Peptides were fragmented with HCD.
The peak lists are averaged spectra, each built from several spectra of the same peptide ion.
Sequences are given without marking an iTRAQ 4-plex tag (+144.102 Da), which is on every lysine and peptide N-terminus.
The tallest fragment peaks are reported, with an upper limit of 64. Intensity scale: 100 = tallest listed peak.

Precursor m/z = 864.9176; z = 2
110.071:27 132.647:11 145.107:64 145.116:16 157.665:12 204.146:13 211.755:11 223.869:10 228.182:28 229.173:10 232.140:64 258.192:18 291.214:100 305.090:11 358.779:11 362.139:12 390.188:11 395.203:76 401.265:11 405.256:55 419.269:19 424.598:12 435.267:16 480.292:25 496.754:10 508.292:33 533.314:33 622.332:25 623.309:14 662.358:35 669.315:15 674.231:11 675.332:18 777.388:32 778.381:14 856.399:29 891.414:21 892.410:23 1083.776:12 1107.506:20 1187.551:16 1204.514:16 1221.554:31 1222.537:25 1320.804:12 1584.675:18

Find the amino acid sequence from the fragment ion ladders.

Precursor neutral mass is 1727.821 Da (m/z 864.9176, charge state 2+).

y ladder, read from the C-terminal end, beginning with water plus a proton (19.018):
y1 291.214: +272.196 = K(+144.10)
y2 419.269: +128.055 = Q
y3 533.314: +114.045 = N
y4 662.358: +129.044 = E
y5 777.388: +115.030 = D
y6 892.410: +115.022 = D
y8 1107.506: +215.096 = tentatively N + T, or Q + S, order unknown
y9 1221.554: +114.048 = N
Intact peptide (MH+) less the final y ion: 507.27 = unidentified residues

b-ion series, N-terminus onward, starting at 1.007 (a proton):
b1 232.140: +231.133 = S with the terminal +144.10
b2 395.203: +163.063 = Y
b3 508.292: +113.089 = L/I
b4 622.332: +114.040 = N

Putting the steps together: SYLN<215.096>DDENQK. This is not a full sequence. Leu and Ile weigh the same, so both are written L.

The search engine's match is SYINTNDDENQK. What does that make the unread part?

The gap of 215.096 is TN, calculated 215.091.
The peptide's calculated mass is 1727.821 Da.

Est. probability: 99%
Peak assignments:
mz,ion
291.21,y1
419.27,y2
533.31,y3
662.36,y4
777.39,y5
892.41,y6
1107.51,y8
1221.55,y9
232.14,b1
395.20,b2
508.29,b3
622.33,b4
401.27,y2-H2O
1204.51,y9-NH3
204.15,a1
480.29,a3
856.40,precursor-NH3 2+
145.11,tag ion
778.38,y5 13C
1222.54,y9 13C